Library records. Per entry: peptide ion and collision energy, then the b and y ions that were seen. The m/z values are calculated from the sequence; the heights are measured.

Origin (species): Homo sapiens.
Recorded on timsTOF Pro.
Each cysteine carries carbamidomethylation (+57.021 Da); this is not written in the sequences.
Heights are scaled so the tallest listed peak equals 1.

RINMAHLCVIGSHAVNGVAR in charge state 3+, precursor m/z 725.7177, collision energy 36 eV
412.230 | 0.368 [y(8)^2]
418.732 | 0.382 [b(7)^2]
484.257 | 0.467 [y(10)^2]
498.747 | 1.000 [b(8)^2]
515.276 | 0.158 [b(4)]
548.281 | 0.283 [b(9)^2]
586.313 | 0.342 [b(5)]
604.823 | 0.467 [b(10)^2]
615.357 | 0.329 [y(6)]
686.394 | 0.178 [y(7)]
723.372 | 0.329 [b(6)]
726.891 | 0.651 [y(14)^2]
780.898 | 0.243 [b(14)^2]
823.453 | 0.270 [y(8)]
830.939 | 0.349 [y(16)^2]
910.485 | 0.368 [y(9)]
965.499 | 0.132 [b(18)^2]
967.507 | 0.204 [y(10)]
1080.591 | 0.270 [y(11)]
1179.659 | 0.072 [y(12)]

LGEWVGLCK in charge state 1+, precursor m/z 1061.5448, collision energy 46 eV
307.143 | 0.371 [y(2)]
420.228 | 0.693 [y(3)]
477.249 | 1.000 [y(4)]
576.317 | 0.968 [y(5)]
585.303 | 0.339 [b(5)]
642.325 | 0.936 [b(6)]
755.409 | 0.855 [b(7)]
762.397 | 0.161 [y(6)]
891.439 | 0.807 [y(7)]
915.439 | 0.403 [b(8)]
948.461 | 0.177 [y(8)]

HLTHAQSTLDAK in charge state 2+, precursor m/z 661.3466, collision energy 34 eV
218.150 | 0.312 [y(2)]
251.150 | 0.713 [b(2)]
333.177 | 0.672 [y(3)]
352.198 | 0.853 [b(3)]
446.261 | 0.434 [y(4)]
489.257 | 0.877 [b(4)]
547.309 | 0.541 [y(5)]
560.294 | 0.484 [b(5)]
634.341 | 0.926 [y(6)]
688.353 | 1.000 [b(6)]
762.399 | 0.188 [y(7)]
775.385 | 0.205 [b(7)]
833.436 | 0.623 [y(8)]
876.432 | 0.361 [b(8)]
970.495 | 0.434 [y(9)]
989.516 | 0.180 [b(9)]
1071.543 | 0.533 [y(10)]
1104.543 | 0.787 [b(10)]
1175.580 | 0.188 [b(11)]
1184.627 | 0.418 [y(11)]

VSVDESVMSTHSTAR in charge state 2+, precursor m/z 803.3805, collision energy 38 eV
246.156 | 0.225 [y(2)]
286.176 | 0.579 [b(3)]
347.204 | 0.549 [y(3)]
401.203 | 0.598 [b(4)]
434.236 | 1.000 [y(4)]
530.246 | 0.108 [b(5)]
571.295 | 0.431 [y(5)]
617.278 | 0.206 [b(6)]
672.342 | 0.245 [y(6)]
716.346 | 0.098 [b(7)]
759.374 | 0.529 [y(7)]
890.415 | 0.392 [y(8)]
934.419 | 0.108 [b(9)]
989.483 | 0.529 [y(9)]
1076.515 | 0.441 [y(10)]
1172.525 | 0.539 [b(11)]
1205.558 | 0.294 [y(11)]
1320.585 | 0.137 [y(12)]
1419.653 | 0.206 [y(13)]

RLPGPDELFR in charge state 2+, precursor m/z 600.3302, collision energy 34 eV
270.192 | 0.147 [b(2)]
322.187 | 0.868 [y(2)]
424.267 | 0.779 [b(4)]
435.271 | 0.882 [y(3)]
564.314 | 0.691 [y(4)]
636.346 | 0.676 [b(6)]
679.341 | 0.323 [y(5)]
765.389 | 0.779 [b(7)]
776.394 | 0.323 [y(6)]
833.415 | 0.147 [y(7)]
878.473 | 0.691 [b(8)]
930.468 | 0.941 [y(8)]
1025.542 | 0.471 [b(9)]
1043.552 | 1.000 [y(9)]

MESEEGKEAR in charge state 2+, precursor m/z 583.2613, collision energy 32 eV
261.090 | 0.902 [b(2)]
375.199 | 0.443 [y(3)]
477.165 | 0.705 [b(4)]
503.294 | 0.672 [y(4)]
560.315 | 1.000 [y(5)]
689.358 | 0.164 [y(6)]
818.400 | 0.164 [y(7)]
905.432 | 0.885 [y(8)]
1034.475 | 0.394 [y(9)]

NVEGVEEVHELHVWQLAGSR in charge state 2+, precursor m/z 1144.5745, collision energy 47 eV
400.183 | 0.693 [b(4)]
499.251 | 0.133 [b(5)]
628.294 | 1.000 [b(6)]
631.352 | 0.293 [y(6)]
757.336 | 0.547 [b(7)]
817.432 | 0.507 [y(7)]
856.405 | 0.653 [b(8)]
916.500 | 0.573 [y(8)]
993.464 | 0.147 [b(9)]
1053.559 | 0.707 [y(9)]
1235.590 | 0.293 [b(11)]
1432.744 | 0.453 [y(12)]

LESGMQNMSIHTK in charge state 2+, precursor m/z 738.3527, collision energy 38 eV
243.134 | 0.427 [b(2)]
248.160 | 0.300 [y(2)]
330.166 | 0.232 [b(3)]
385.219 | 1.000 [y(3)]
387.187 | 0.332 [b(4)]
498.303 | 0.421 [y(4)]
518.228 | 0.341 [b(5)]
585.336 | 0.882 [y(5)]
646.286 | 0.212 [b(6)]
716.376 | 0.612 [y(6)]
760.329 | 0.071 [b(7)]
830.419 | 0.994 [y(7)]
891.370 | 0.076 [b(8)]
958.477 | 0.644 [y(8)]
978.402 | 0.182 [b(9)]
1089.518 | 0.247 [y(9)]
1091.486 | 0.124 [b(10)]
1146.539 | 0.309 [y(10)]
1228.545 | 0.068 [b(11)]
1233.571 | 0.497 [y(11)]
1329.593 | 0.074 [b(12)]
1362.614 | 0.118 [y(12)]